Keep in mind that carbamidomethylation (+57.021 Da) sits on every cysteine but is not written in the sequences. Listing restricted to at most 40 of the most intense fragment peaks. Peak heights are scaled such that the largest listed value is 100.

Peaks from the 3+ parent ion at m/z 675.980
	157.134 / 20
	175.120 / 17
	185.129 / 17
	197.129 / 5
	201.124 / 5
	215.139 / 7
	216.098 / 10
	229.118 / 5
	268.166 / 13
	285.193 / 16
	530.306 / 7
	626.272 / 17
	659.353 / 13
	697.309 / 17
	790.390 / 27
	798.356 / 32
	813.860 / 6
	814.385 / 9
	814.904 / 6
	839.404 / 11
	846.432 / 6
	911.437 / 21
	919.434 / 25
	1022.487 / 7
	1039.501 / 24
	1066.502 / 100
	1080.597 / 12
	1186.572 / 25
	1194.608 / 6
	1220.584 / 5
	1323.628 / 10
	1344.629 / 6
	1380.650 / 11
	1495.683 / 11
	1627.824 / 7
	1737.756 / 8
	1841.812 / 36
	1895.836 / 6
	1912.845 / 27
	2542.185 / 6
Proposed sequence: IASQMDGHFQLTAGCFSR (99%)
Elemental formula: C86H132N26O27S2
Matched intensity: 53%
Backbone bonds with an ion: 13 of 17
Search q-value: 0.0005
From protein: Gfo/Idh/MocA family oxidoreductase (HWQ14_13500, A0A7H8UFD8)
Precursor neutral mass: 2024.918 Da
Residues whose order the peaks leave open: S3-Q4, G14-S17
Peak identities:
	157.134 / 20 a2
	175.120 / 17 y1
	185.129 / 17 b2
	197.129 / 5 int LT-H2O
	201.124 / 5 n/a
	215.139 / 7 int LT
	216.098 / 10 int SQ
	229.118 / 5 n/a
	268.166 / 13 n/a
	285.193 / 16 n/a
	530.306 / 7 n/a
	626.272 / 17 y5
	659.353 / 13 n/a
	697.309 / 17 y6
	790.390 / 27 n/a
	798.356 / 32 y7
	813.860 / 6 y14^2
	814.385 / 9 n/a
	814.904 / 6 n/a
	839.404 / 11 n/a
	846.432 / 6 n/a
	911.437 / 21 y8
	919.434 / 25 n/a
	1022.487 / 7 n/a
	1039.501 / 24 y9
	1066.502 / 100 n/a
	1080.597 / 12 n/a
	1186.572 / 25 y10
	1194.608 / 6 n/a
	1220.584 / 5 n/a
	1323.628 / 10 y11
	1344.629 / 6 n/a
	1380.650 / 11 y12
	1495.683 / 11 y13
	1627.824 / 7 n/a
	1737.756 / 8 y15-NH3
	1841.812 / 36 y16
	1895.836 / 6 y17-NH3
	1912.845 / 27 y17
	2542.185 / 6 n/a

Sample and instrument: Biological source: Enterobacter cloacae. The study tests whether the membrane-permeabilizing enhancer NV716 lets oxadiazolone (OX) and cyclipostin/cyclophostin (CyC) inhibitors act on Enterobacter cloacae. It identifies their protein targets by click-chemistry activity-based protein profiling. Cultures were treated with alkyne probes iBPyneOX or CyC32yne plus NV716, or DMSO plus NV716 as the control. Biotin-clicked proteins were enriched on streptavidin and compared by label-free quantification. Sample details: strain: ATCC 23355; material: cell lysate; extract: streptavidin enrichment of click-labelled proteins. The protease used was trypsin. The instrument was Q Exactive Plus. Fragment m/z values are singly charged equivalents where a charge could be assigned, and as recorded otherwise.